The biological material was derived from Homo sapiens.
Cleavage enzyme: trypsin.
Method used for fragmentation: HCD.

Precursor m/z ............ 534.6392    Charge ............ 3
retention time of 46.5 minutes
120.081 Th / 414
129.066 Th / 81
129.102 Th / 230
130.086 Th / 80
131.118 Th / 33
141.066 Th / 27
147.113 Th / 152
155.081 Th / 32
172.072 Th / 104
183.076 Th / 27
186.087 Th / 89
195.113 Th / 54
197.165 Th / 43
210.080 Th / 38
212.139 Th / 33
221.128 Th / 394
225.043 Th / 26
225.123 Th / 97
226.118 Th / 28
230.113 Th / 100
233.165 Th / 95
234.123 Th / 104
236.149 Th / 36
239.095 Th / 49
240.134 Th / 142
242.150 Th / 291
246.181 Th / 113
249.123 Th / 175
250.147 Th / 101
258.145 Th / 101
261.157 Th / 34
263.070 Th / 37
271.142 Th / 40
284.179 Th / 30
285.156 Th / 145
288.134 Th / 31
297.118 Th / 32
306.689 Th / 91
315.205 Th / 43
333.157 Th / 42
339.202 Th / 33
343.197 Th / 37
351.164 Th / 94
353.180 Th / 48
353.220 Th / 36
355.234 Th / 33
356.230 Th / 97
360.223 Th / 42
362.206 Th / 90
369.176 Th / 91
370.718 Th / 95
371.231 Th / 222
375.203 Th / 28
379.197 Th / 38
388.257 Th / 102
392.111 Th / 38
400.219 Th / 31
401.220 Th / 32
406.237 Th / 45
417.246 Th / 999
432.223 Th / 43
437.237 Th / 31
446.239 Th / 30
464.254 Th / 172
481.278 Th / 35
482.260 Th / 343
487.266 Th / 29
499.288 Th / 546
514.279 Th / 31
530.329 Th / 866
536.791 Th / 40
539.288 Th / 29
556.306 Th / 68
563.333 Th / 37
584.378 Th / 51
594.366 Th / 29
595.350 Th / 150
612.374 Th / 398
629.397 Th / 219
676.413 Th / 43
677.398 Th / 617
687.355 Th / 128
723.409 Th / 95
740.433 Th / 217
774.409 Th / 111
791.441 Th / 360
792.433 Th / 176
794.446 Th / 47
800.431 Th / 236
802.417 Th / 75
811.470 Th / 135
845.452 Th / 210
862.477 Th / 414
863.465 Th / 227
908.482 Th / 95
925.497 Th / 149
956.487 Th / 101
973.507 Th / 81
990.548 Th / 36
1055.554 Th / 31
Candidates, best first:
* KELQLQANFLGNVK (prob. 99%)
Formula: C72H120N20O21 | Calculated mass: 1600.8937 Da | Precursor mass error: +1.3 ppm | Bond coverage: 12 of 13 | Protein: Serpin A9 (SERPINA9, Q86WD7) | Position in protein: 140-153 | Species: Homo sapiens | Observed mass: 1600.896 Da | Stretches of unproven order: K1-E2
Explained peaks: 120.081: Imm-F, 129.102: y1-H2O, 130.086: y1-NH3, 147.113: y1, 172.072: int GN, 186.087: int AN, 233.165: int FL-CO, 240.134: b2-H2O, 242.150: int LQ, 246.181: y2, 250.147: b4 2+, 258.145: b2, 261.157: int FL, 271.142: int GNV, 285.156: int LGN, 306.689: b5 2+, 333.157: int ANF, 339.202: y6 2+, 343.197: y3-NH3, 353.220: b3-H2O, 355.234: int LQL, 360.223: y3, 362.206: b6-NH3 2+, 370.718: b6 2+, 371.231: b3, 375.203: int NFL, 400.219: y4-NH3, 406.237: b7 2+, 417.246: y4, 432.223: int NFLG, 446.239: int ANFL, 481.278: b4-H2O, 482.260: b4-NH3, 499.288: b4, 530.329: y5, 536.791: b9 2+, 584.378: a5, 594.366: b5-H2O, 595.350: b5-NH3, 612.374: b5, 677.398: y6, 723.409: b6-NH3, 740.433: b6, 774.409: y7-NH3, 791.441: y7, 794.446: b7-NH3, 811.470: b7, 845.452: y8-NH3, 862.477: y8, 908.482: b8-NH3, 973.507: y9-NH3, 1055.554: b9-NH3